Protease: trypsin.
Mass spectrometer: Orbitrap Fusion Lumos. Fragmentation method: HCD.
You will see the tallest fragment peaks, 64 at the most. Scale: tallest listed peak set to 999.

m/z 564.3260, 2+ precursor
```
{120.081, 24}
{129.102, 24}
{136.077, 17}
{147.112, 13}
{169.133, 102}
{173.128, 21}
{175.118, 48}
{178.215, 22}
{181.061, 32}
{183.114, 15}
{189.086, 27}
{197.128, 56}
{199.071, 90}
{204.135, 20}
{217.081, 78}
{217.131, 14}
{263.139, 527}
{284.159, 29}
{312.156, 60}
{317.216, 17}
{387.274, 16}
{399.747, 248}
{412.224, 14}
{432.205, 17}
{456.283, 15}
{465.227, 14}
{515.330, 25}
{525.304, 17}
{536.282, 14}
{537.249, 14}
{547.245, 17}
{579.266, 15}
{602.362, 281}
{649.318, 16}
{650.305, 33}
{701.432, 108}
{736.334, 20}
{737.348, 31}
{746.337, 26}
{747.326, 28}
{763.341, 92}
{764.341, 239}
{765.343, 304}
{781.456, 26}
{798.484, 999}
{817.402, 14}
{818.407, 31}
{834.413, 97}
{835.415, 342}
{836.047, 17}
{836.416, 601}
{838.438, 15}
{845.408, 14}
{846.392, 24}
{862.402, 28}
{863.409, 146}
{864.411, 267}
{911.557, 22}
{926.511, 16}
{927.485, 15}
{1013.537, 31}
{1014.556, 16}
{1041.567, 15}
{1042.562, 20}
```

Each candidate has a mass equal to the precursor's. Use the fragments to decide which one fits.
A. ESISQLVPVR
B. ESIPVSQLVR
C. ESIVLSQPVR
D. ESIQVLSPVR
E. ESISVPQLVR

Answer: B

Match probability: 0.99
Labelled peaks:
mz,ion
798.484,y7
602.362,y5
399.747,y7++
701.432,y6
199.071,b2-H2O
217.081,b2
312.156,b3-H2O
175.118,y1
284.159,int. PVS
189.086,a2
781.456,y7-NH3
515.330,y4
911.557,y8
525.304,int. PVSQL
387.274,y3
456.283,y8++